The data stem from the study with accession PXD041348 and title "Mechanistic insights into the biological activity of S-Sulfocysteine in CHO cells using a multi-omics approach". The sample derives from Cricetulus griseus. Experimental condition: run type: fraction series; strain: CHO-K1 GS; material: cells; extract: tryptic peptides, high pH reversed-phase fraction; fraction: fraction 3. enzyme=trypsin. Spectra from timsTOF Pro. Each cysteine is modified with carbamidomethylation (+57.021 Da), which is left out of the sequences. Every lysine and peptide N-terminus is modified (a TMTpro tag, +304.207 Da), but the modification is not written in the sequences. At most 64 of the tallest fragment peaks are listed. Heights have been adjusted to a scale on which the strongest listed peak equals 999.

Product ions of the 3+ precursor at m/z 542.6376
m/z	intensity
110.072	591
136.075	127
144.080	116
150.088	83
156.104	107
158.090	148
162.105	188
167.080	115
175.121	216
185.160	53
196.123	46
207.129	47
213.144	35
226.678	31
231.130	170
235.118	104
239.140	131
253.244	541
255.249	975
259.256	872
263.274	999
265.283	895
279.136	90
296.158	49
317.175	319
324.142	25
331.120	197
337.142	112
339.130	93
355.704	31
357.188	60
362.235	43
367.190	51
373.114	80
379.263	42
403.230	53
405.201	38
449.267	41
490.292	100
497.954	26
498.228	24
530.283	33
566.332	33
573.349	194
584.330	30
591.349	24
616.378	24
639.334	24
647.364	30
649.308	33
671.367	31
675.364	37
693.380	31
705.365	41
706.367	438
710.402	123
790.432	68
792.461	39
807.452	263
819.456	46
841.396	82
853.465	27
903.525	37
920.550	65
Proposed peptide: GQTDLPHWVLR [99%]
Modified residues: only the fixed ones
Formula: C68[13C]7H117N19[15N]2O19
Calculated monoisotopic mass: 1624.9010 Da
Mass error: -6.2 ppm
Share of listed intensity explained: 25%
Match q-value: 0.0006
Ions assigned:
- imm(H), 110.072
- b4, 706.367
- y6, 807.452
- y1, 175.121
- y4, 573.349
- y1-NH3, 158.090
- y5, 710.402
- b2, 490.292
- y6-NH3, 790.432
- y7, 920.550
- b5, 819.456
- b1, 362.235
- y7-NH3, 903.525
- y5-NH3, 693.380
- y5(2+), 355.704
- b3, 591.349